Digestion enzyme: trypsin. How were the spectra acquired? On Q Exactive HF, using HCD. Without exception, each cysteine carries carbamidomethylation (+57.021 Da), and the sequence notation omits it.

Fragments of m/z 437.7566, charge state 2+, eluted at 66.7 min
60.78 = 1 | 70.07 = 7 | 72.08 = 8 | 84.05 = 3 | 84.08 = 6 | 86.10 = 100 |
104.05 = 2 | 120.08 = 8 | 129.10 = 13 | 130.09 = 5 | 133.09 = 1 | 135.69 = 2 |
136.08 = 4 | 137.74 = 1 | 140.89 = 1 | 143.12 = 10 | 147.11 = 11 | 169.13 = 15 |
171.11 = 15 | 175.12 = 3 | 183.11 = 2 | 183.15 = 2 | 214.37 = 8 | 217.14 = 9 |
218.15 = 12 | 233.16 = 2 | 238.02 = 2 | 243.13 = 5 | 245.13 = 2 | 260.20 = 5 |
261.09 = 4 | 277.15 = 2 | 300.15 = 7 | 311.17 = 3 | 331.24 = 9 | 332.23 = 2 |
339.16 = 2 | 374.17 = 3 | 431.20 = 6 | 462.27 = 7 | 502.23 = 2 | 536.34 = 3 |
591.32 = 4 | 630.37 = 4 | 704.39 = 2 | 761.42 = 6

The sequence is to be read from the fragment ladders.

The precursor has m/z 437.7566 and charge 2+, which gives a neutral mass of 873.499 Da.

y series, C-terminal end first, starting from the mass of water plus a proton (19.018):
y1 147.11: +128.09 = K
y2 218.15: +71.04 = A
y3 331.24: +113.09 = L/I
y4 462.27: +131.03 = M
y5 591.32: +129.05 = E
y6 704.39: +113.07 = L/I
y7 761.42: +57.03 = G
From the last y ion to the whole peptide (MH+): 113.09 = L/I

Record: peptide LGLEMLAK, matched; mass 873.499 Da, calculated. Telling L from I takes more than these masses.

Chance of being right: 0.99
Interpreted peaks: 84.05 [imm. E-H2O] | 84.08 [imm. K-NH3] | 86.10 [imm. L/I] | 104.05 [imm. M] | 129.10 [y1-H2O] | 130.09 [y1-NH3] | 143.12 [a2] | 147.11 [y1] | 171.11 [b2] | 217.14 [internal ML-CO] | 218.15 [y2] | 243.13 [internal LE] | 245.13 [internal ML] | 261.09 [internal EM] | 300.15 [internal GLE] | 331.24 [y3] | 431.20 [internal GLEM] | 462.27 [y4] | 591.32 [y5] | 704.39 [y6] | 761.42 [y7]